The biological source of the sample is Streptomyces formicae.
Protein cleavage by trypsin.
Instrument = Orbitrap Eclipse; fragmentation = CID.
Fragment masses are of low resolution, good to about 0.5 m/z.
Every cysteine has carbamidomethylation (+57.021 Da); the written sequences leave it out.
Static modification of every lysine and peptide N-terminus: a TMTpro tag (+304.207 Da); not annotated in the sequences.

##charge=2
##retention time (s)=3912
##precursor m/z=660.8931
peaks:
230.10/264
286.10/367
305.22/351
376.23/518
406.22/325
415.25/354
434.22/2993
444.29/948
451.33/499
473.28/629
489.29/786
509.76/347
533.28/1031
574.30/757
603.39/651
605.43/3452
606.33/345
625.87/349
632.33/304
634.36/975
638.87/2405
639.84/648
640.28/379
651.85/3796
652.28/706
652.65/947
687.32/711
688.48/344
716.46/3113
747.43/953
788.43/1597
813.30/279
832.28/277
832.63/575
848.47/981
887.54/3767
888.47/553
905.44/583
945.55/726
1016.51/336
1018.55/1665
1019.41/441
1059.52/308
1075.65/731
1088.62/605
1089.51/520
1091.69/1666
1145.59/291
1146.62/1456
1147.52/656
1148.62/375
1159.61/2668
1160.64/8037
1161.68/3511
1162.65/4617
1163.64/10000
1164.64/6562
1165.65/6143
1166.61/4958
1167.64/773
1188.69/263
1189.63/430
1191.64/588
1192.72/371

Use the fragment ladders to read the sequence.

The 2+ precursor ion, m/z 660.8931, has neutral mass 1319.772 Da.

The y series goes from the C-terminus, and its starting value is water plus a proton (19.018):
y 473.28: +454.26 = unidentified residues
y 574.30: +101.02 = T
y 687.32: +113.02 = L/I
y 788.43: +101.11 = T
y 887.54: +99.11 = V
Going from the last y ion to the whole peptide (MH+): 433.24 = E with the terminal +304.21

b series, reading in from the N-terminus, initial value a proton (1.007):
b1 434.22: +433.21 = E with the terminal +304.21
b2 533.28: +99.06 = V
b3 634.36: +101.08 = T
b4 747.43: +113.07 = L/I
b5 848.47: +101.04 = T
b6 905.44: +56.97 = G
b7 1018.55: +113.11 = L/I
b8 1075.65: +57.10 = G
b9 1146.62: +70.97 = A
Whole peptide (MH+, less water) minus the last b ion: 156.15 = R

The matching peptide is EVTLTGLGAR; 1319.773 Da is its calculated mass. These steps cannot tell L from I.

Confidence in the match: high, 99%
Fragment ions: y5 473.28, y6 574.30, y7 687.32, y8 788.43, y9 887.54, y9++ 444.29, b1 434.22, b2 533.28, b3 634.36, b4 747.43, b5 848.47, b6 905.44, b7 1018.55, b8 1075.65, b9 1146.62, y3-NH3 286.10, a1 406.22, prec-H2O++ 651.85, y7 M+1 688.48, y9 M+1 888.47, b7 M+1 1019.41, b9 M+1 1147.52